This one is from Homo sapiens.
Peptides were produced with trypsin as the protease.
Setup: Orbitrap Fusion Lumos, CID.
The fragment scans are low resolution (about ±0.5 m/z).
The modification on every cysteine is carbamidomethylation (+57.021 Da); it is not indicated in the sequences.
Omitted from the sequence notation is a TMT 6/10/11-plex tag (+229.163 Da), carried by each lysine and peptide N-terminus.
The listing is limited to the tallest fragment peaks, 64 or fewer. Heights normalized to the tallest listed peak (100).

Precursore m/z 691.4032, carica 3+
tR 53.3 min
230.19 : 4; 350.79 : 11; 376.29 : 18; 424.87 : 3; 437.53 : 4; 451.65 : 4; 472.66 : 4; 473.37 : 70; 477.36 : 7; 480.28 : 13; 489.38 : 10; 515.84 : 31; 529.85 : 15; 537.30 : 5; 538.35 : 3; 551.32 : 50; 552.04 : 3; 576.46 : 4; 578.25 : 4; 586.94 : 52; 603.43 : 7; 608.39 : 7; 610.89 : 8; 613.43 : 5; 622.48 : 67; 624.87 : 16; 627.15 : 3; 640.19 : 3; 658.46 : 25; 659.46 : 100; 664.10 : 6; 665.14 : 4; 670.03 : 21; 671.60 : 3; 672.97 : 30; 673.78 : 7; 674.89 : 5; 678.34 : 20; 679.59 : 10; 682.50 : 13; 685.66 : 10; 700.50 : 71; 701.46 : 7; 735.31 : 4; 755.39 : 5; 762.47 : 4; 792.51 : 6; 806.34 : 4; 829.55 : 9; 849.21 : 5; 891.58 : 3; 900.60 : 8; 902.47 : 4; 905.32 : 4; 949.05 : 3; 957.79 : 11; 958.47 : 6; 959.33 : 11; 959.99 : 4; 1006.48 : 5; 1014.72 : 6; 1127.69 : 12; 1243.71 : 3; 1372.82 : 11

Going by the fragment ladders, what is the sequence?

The precursor sits at m/z 691.4032 with charge 3+, so the neutral mass is 2071.188 Da.

The y series is read from the C-terminus and starts from water plus a proton (19.018):
y1 376.29: +357.27 = K(+229.16)
y2 489.38: +113.09 = L/I
y3 603.43: +114.05 = N
y4 700.50: +97.07 = P
y5 829.55: +129.05 = E
y6 900.60: +71.05 = A
y7 1014.72: +114.12 = N
y8 1127.69: +112.97 = L/I
Going from the last y ion to the whole peptide (MH+): 944.51 = a gap that this step does not resolve

b fragments, read from the N-terminus, starting with one proton (1.007):
b ion 1243.71: +1242.70 = a gap that this step does not resolve
b ion 1372.82: +129.11 = E

Result: <944.51>LNAEPNLK, incomplete where a mass is shown. L = Leu or Ile.

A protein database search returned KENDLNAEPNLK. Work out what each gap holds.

Gap 944.51 -> (tmt)-K(tmt)END (944.533)
Peptide mass: 2071.188 Da (calculated).

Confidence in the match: firm, 99%
Peak identities: y4 2+ at 350.79, y1 at 376.29, b4 2+ at 473.37, y2 at 489.38, b5 2+ at 529.85, b6 2+ at 586.94, y3 at 603.43, b7 2+ at 622.48, y10-H2O 2+ at 670.03, y4-H2O at 682.50, prec-H2O 3+ at 685.66, y4 at 700.50, y4 iso1 at 701.46, b10 2+ at 792.51, y5 at 829.55, b11 2+ at 849.21, y6 at 900.60, y7 at 1014.72, y8 at 1127.69, b7 at 1243.71, b8 at 1372.82